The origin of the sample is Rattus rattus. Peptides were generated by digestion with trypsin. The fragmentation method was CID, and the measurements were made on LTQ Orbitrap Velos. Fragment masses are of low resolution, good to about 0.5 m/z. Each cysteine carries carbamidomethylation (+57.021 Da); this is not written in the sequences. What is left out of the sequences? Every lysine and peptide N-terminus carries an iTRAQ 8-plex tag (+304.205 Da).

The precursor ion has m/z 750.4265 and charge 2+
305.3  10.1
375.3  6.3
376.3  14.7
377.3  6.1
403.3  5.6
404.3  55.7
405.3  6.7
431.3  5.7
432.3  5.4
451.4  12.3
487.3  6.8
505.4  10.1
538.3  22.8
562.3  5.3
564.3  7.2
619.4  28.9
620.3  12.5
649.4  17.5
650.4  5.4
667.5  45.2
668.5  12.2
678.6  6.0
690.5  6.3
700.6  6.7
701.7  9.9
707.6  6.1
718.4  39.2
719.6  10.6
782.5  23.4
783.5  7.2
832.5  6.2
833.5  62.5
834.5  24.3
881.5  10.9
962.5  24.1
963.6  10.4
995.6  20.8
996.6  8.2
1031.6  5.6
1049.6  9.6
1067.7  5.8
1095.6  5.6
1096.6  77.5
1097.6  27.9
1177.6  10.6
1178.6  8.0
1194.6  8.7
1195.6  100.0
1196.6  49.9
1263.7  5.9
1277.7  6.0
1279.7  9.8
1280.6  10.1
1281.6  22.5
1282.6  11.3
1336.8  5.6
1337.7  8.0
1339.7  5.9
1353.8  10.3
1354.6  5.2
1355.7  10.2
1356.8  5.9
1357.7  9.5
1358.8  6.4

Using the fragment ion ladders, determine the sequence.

The precursor ion at m/z 750.4265 carries charge 2+, so its neutral mass is 1498.838 Da.

y ladder as read from the C-terminus, with water plus a proton (19.018) as the base:
y1 451.4: +432.4 = K(+304.21)
y2 538.3: +86.9 = S
y3 667.5: +129.2 = E
y4 782.5: +115.0 = D
y5 881.5: +99.0 = V
y6 995.6: +114.1 = N
y7 1096.6: +101.0 = T
Remaining mass between the last y ion and MH+: 403.2 = V with the terminal +304.21

The b-ion series, read from the N-terminus, with a start of 1.007 (one proton):
b1 404.3: +403.3 = V with the terminal +304.21
b2 505.4: +101.1 = T
b3 619.4: +114.0 = N
b4 718.4: +99.0 = V
b5 833.5: +115.1 = D
b6 962.5: +129.0 = E
b7 1049.6: +87.1 = S
Final b -> MH+ less water: 432.2 = K(+304.21)

Matched peptide: VTNVDESK. Calculated mass: 1498.845 Da.

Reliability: 99%
Fragment assignments: 451.4 [y1 +K] | 538.3 [y2 +S] | 667.5 [y3 +E] | 782.5 [y4 +D] | 881.5 [y5 +V] | 995.6 [y6 +N] | 1096.6 [y7 +T] | 404.3 [b1 +V] | 505.4 [b2 +T] | 619.4 [b3 +N] | 718.4 [b4 +V] | 833.5 [b5 +D] | 962.5 [b6 +E] | 1049.6 [b7 +S] | 649.4 [y3-H2O] | 487.3 [b2-H2O] | 700.6 [b4-H2O] | 1031.6 [b7-H2O] | 376.3 [a1] | 690.5 [a4] | 405.3 [b1 isotope] | 620.3 [b3 isotope] | 668.5 [y3 isotope] | 783.5 [y4 isotope] | 834.5 [b5 isotope] | 963.6 [b6 isotope] | 996.6 [y6 isotope] | 1097.6 [y7 isotope]